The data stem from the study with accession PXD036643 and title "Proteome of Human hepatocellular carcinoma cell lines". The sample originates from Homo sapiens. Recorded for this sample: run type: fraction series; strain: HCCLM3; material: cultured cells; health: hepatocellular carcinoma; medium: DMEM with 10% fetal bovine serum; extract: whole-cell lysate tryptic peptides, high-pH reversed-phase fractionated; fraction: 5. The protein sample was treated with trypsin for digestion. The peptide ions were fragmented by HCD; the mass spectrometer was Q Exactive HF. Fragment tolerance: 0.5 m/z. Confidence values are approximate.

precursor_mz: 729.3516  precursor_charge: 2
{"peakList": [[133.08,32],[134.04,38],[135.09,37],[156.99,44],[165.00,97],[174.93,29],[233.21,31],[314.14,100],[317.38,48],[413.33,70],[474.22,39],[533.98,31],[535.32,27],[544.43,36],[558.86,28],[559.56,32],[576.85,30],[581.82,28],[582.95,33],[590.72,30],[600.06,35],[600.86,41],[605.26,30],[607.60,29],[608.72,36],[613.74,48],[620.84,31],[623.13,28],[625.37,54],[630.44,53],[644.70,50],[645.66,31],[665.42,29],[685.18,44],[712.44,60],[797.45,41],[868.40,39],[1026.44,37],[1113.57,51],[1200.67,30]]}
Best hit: ASVSSSAAVEHEQR
Est. probability: 75%
Precursor neutral mass: 1456.689 Da
Interpreted peaks: y1-H2O = 156.99; y1 = 174.93; y11(2+) = 600.86; y6 = 797.45; y7 = 868.40; y9 = 1026.44; y10 = 1113.57; y11 = 1200.67